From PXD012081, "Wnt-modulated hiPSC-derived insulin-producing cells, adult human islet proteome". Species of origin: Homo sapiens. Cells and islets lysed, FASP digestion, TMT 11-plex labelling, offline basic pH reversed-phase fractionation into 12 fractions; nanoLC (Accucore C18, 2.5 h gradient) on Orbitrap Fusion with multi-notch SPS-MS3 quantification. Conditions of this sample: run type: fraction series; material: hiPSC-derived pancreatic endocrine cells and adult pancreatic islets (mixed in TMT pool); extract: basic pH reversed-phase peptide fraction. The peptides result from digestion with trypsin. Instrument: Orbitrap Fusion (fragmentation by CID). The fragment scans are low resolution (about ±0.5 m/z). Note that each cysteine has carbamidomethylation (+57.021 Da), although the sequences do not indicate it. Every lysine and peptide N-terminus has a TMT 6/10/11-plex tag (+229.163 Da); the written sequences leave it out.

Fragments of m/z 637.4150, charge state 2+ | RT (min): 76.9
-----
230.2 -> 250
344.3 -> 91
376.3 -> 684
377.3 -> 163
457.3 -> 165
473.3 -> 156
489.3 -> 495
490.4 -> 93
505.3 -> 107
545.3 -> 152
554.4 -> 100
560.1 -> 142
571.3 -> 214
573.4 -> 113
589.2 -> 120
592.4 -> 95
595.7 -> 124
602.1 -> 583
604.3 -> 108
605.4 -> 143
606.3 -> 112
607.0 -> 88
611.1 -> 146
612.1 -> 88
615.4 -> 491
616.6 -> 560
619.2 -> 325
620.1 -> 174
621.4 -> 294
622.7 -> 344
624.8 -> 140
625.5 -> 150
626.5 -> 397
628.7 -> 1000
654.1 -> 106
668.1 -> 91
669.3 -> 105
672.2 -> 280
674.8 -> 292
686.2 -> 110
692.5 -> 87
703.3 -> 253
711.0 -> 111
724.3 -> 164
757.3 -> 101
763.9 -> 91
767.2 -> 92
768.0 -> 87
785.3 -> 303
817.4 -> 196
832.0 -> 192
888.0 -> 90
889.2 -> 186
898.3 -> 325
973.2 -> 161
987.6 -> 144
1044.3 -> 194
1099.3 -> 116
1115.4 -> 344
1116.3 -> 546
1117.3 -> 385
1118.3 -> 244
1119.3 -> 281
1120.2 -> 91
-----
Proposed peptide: GGLNTILK, very high
Calculated monoisotopic mass: 1272.8171 Da
Matched intensity: 29%
Bonds covered: 6 of 7
Protein match: Rapamycin-insensitive companion of mTOR (RICTOR, Q6R327)
Location: 206-213
Precursor neutral mass: 1272.815 Da
Residues the ladder does not order: G2-L3
Peak labels:
y1 376.3
y1 13C 377.3
b3 457.3
y2 489.3
y2 13C 490.4
b4 571.3
y3 602.1
b5-H2O 654.1
b5 672.2
y4 703.3
b6-H2O 767.2
b6 785.3
y5 817.4
b7 898.3
y7 987.6